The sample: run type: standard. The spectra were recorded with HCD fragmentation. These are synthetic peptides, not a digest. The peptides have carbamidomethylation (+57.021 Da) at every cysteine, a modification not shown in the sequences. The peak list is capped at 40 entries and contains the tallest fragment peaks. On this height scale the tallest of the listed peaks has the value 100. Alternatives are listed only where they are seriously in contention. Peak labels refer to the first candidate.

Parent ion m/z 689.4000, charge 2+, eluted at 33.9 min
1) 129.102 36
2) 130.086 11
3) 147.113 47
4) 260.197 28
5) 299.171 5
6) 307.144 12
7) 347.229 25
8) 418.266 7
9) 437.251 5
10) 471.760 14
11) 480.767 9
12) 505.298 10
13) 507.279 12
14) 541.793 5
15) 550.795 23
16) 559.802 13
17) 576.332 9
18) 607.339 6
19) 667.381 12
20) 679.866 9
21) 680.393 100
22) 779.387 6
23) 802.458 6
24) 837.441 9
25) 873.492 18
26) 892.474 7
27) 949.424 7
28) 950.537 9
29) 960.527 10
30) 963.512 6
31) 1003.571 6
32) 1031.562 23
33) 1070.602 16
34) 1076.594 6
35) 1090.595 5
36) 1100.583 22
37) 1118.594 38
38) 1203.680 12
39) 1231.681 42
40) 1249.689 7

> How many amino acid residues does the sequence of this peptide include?
14 residues.

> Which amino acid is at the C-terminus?
K = lysine.

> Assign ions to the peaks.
[(680.393, "parent-H2O++"), (147.113, "y1+"), (1231.681, "b13+"), (1118.594, "b12+"), (129.102, "y1-H2O+"), (260.197, "y2+"), (347.229, "y3+"), (550.795, "b12-H2O++"), (1031.562, "b11+"), (1100.583, "b12-H2O+"), (873.492, "b9+"), (471.760, "b10-H2O++"), (559.802, "b12++"), (507.279, "b11-H2O++"), (1203.680, "a13+"), (130.086, "y1-NH3+"), (960.527, "b10+"), (505.298, "y5+"), (480.767, "b10++"), (837.441, "y9+"), (576.332, "y6+"), (950.537, "y10+"), (418.266, "y4+"), (802.458, "b8+"), (607.339, "b13-H2O++"), (1003.571, "a11+"), (437.251, "b9++"), (1090.595, "a12+")]

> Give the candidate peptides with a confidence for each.
#1 ATVRLGGFASASLK	90%

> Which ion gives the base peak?
The signal at m/z 680.393 is annotated parent-H2O++: the whole peptide after loss of water.

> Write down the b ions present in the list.
b8, b9, b10, b11, b12 and b13.

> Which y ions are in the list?
y1, y2, y3, y4, y5, y6, y9 and y10.

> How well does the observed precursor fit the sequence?
We calculate m/z 689.3961, so the error is +5.7 ppm.